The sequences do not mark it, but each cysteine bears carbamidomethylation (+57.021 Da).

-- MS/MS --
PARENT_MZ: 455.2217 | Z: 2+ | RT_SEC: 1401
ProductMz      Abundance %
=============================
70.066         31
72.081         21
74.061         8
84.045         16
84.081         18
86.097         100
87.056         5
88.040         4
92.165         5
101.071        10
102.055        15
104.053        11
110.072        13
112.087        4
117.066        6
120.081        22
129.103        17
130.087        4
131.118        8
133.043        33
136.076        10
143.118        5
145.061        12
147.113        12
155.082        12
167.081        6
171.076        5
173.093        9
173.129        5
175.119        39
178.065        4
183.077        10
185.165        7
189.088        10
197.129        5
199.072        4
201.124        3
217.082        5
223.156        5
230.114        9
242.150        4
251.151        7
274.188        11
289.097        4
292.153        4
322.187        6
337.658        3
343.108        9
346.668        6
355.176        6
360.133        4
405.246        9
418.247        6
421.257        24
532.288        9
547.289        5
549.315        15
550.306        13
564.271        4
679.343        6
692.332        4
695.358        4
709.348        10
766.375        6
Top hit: EACQFVR
Confidence: 99%
Elemental formula: C38H60N12O12S; Monoisotopic mass: 908.4174 Da; Error: +12.5 ppm; Share of listed intensity explained: 39%; Cleavages seen: 5 of 6; Source protein: Palmitoyl thioesterase CPT1C (Cpt1c, Q8BGD5); Protein's organism: Mus musculus; Stretches of unproven order: E1-A2
Assignments: y1 = 175.119; y2 = 274.188; y3 = 421.257; y4 = 549.315; y5 = 709.348; y5²⁺ = 355.176; y4-NH3 = 532.288; y5-NH3²⁺ = 346.668; b2-H2O = 183.077; b3-H2O = 343.108; a1 = 102.055; a2 = 173.093; ACQ internal = 360.133; imm V = 72.081; imm E-H2O = 84.045; imm Q = 101.071; imm R-NH3 = 112.087; imm F = 120.081; imm C(cam) = 133.043

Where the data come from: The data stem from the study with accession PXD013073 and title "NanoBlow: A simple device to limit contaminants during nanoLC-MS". The sample originates from Mus musculus. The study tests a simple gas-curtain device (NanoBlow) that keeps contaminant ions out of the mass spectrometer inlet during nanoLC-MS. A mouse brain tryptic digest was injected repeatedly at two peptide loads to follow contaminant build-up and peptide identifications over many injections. The sample: material: brain tryptic digest; dose: 100 ng peptide injected. Peptides were produced with trypsin as the protease. The fragmentation method was HCD, and the measurements were made on Q Exactive.